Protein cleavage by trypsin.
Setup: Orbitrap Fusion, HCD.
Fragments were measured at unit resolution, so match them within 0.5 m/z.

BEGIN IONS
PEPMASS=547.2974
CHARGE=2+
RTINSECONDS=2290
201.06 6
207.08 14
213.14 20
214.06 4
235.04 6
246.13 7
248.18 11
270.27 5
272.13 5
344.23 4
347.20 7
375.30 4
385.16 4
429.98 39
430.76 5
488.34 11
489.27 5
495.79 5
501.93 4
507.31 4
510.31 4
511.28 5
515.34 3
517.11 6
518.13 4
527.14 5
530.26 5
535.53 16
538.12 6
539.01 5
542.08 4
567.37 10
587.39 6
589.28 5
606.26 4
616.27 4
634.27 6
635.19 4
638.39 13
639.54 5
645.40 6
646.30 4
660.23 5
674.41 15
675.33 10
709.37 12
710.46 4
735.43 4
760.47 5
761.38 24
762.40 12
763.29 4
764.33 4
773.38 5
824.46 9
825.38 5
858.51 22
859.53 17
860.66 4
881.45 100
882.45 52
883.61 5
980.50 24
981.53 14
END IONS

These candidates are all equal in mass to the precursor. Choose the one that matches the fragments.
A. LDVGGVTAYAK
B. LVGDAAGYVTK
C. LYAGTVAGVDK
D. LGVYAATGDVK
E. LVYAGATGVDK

Candidate B: LVGDAAGYVTK. Matched ions (b and y): 3 for A, 13 for B, 2 for C, 4 for D and 3 for E.

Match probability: 0.99
Assignments: [(881.45, "y_9"), (882.45, "y_9 M+1"), (980.50, "y_10"), (213.14, "b_2"), (981.53, "y_10 M+1"), (638.39, "y_6"), (709.37, "y_7"), (248.18, "y_2"), (567.37, "y_5"), (824.46, "y_8"), (347.20, "y_3"), (639.54, "y_6 M+1"), (270.27, "b_3"), (825.38, "y_8 M+1"), (510.31, "y_4"), (385.16, "b_4"), (710.46, "y_7 M+1")]